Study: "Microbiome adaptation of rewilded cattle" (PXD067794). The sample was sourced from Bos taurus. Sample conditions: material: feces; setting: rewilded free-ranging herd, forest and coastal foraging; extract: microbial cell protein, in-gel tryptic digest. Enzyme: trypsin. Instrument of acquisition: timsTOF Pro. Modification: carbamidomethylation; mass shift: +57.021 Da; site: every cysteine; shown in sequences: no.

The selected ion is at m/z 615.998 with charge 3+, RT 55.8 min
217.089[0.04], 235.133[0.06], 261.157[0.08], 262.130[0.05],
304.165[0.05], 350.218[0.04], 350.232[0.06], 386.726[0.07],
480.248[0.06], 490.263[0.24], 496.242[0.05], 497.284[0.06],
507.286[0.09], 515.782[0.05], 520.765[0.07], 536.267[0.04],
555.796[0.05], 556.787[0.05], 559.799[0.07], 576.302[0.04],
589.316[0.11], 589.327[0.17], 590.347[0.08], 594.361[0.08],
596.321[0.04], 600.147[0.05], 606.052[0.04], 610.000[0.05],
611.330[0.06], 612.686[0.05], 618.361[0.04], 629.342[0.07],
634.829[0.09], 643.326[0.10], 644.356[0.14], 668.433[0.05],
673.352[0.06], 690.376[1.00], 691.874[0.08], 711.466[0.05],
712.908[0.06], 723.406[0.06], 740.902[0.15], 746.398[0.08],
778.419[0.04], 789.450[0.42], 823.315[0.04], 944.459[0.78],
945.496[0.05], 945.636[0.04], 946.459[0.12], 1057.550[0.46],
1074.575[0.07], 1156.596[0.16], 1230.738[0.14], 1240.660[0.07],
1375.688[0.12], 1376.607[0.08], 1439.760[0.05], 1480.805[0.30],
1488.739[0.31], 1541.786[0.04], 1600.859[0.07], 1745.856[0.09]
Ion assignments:
- y2, 261.157
- y4, 490.263
- y5, 589.327
- y6, 690.376
- y7, 789.450
- y10, 1074.575
- b3, 350.218
- b4, 497.284
- b5, 644.356
- b8, 944.459
- b9, 1057.550
- b10, 1156.596
- b11^2+, 629.342
- y6-NH3, 673.352
- b9-NH3^2+, 520.765
- b11-NH3, 1240.660
- b13-H2O, 1439.760
- p-H2O^3+, 610.000
Top candidate: VHIFFQDGLVTVTQNK - very strong
Mods: none
Calculated mass: 1844.9785 Da
Explained intensity: 53%
Measured neutral mass: 1844.972 Da
Order not fixed by the main ion series: V1-I3, D7-G8, T13-Q14, N15-K16